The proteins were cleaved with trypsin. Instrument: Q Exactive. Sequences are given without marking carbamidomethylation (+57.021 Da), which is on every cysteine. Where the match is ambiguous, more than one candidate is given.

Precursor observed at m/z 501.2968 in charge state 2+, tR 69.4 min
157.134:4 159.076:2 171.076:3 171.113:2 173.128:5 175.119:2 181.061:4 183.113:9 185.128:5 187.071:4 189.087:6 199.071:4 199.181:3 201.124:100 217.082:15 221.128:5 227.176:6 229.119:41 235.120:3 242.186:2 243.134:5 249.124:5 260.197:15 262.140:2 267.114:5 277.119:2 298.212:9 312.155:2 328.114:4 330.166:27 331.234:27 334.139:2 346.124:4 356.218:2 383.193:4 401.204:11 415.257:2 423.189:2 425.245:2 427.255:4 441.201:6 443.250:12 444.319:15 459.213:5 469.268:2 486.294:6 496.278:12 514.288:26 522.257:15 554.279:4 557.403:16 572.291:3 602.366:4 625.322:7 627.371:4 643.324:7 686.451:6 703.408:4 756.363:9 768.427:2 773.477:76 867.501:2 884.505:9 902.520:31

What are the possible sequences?
VESELLAIK [secure, 99%]

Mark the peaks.
  201.124 a2
  773.477 y7
  229.119 b2
  902.520 y8
  331.234 y3
  330.166 SEL internal
  557.403 y5
  260.197 y2
  444.319 y4
  217.082 ES internal
  443.250 y8-NH3^2
  884.505 y8-H2O
  298.212 LLA internal
  189.087 ES-CO internal
  227.176 LL internal
  686.451 y6
  185.128 LA internal
  243.134 EL internal
  199.071 ES-H2O internal
  328.114 ESE-H2O internal
  346.124 ESE internal
  157.134 LA-CO internal
  427.255 ELLA internal
  199.181 LL-CO internal
  356.218 ELL internal
  312.155 SEL-H2O internal
  242.186 y2-H2O

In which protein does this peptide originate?
Synthase of ATP synthase (THAPSDRAFT_29359, B8C8L2, Thalassiosira pseudonana), residues 57 to 65.

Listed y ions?
y2, y3, y4, y5, y6, y7 and y8.

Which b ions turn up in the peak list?
b2.

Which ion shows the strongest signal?
The annotation at m/z 201.124 is a2, which stands for the first 2 residues (VE), charge 1+, minus CO.